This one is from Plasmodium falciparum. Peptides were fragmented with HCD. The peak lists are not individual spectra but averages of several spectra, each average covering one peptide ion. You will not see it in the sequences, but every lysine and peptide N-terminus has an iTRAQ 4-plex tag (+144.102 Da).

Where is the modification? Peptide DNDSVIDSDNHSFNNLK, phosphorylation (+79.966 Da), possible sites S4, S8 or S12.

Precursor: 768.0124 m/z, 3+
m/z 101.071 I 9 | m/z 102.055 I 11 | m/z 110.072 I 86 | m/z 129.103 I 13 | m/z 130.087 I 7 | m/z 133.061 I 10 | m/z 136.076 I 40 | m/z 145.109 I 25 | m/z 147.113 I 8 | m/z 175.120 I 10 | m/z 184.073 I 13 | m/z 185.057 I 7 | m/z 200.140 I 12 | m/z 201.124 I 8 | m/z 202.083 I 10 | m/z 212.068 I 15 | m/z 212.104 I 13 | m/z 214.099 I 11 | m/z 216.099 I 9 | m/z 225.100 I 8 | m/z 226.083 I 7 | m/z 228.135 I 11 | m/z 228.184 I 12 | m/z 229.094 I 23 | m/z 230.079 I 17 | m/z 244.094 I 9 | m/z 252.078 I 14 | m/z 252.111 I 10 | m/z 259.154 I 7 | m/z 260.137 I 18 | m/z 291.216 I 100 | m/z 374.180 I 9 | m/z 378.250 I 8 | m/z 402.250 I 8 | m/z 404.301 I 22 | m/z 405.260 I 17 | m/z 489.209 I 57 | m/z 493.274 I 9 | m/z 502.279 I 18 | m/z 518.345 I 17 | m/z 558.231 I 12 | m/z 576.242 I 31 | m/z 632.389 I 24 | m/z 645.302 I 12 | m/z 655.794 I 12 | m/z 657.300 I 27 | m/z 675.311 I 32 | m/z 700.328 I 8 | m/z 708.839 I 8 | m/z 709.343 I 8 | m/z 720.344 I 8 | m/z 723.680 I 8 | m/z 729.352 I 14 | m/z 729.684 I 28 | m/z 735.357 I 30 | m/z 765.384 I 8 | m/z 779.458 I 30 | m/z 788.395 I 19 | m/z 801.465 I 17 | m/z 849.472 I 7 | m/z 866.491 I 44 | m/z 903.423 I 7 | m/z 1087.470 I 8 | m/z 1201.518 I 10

There is a fit between b4 at 576.242, b5 at 675.311 and b6 at 788.395 and S8, and none between b4 at 576.242, b5 at 675.311 and b6 at 788.395 and S4. Take y7^2 at 502.279 and y6 at 866.491: this evidence fits S8 and not S12. The modification is on S8: DNDSVIDS(ph)DNHSFNNLK.

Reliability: 99%
Interpreted peaks: y1 at 291.216, y2 at 404.301, y3 at 518.345, y4 at 632.389, y5 at 779.458, y6 at 866.491, y7^2 at 502.279, b1 at 260.137, b2 at 374.180, b3 at 489.209, b4 at 576.242, b5 at 675.311, b6 at 788.395, b7 at 903.423, y7-H2O^2 at 493.274, y11-H3PO4^2 at 708.839, y12-H3PO4^2 at 765.384, b4-H2O at 558.231, b5-H2O at 657.300, b9-H3PO4 at 1087.470, b10-H3PO4 at 1201.518, precursor-H3PO4^3 at 735.357, internal NL-CO at 200.140, internal ND-CO at 202.083, internal HS at 225.100, internal NL at 228.135, internal NN at 229.094, internal ND at 230.079, internal NH at 252.111, imm(H) at 110.072, cleaved tag at 145.109, y11-H3PO4^2+i at 709.343